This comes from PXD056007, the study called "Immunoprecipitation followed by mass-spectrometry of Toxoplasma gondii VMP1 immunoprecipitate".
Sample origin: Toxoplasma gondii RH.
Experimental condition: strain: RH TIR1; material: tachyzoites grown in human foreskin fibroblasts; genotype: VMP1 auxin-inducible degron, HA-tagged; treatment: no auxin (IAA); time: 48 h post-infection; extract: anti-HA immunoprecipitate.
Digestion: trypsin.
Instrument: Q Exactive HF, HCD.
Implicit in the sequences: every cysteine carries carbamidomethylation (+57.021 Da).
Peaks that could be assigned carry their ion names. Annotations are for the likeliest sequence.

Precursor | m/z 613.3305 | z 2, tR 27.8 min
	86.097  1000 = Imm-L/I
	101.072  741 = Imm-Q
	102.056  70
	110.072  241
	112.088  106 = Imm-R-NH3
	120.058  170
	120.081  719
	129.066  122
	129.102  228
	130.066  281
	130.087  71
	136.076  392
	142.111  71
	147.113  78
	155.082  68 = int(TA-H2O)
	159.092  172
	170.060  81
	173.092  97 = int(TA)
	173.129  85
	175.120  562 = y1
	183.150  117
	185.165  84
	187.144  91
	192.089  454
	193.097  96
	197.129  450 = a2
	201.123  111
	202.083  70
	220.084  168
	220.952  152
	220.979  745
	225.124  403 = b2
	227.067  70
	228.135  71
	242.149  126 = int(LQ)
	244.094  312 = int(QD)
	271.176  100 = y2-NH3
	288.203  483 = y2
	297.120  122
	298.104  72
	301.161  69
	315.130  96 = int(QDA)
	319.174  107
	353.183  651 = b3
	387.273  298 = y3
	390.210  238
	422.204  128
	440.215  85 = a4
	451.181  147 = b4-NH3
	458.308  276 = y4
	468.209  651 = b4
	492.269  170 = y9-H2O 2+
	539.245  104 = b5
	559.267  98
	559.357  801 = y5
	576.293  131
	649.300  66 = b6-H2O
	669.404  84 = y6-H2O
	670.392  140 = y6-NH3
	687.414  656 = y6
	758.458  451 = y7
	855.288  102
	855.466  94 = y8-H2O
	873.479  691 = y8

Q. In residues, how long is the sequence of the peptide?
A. It contains 11 residues.

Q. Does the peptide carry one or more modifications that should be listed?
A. Yes. Modification(s): cyclisation to pyroglutamate on the N-terminus.

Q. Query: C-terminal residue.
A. Arginine, R.

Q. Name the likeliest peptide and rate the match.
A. (-17.03)-QLQDAQTAVLR (confidence 0.99)

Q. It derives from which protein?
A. Uncharacterized protein (BN1205_013070, B9PYE0), residues 284 to 294.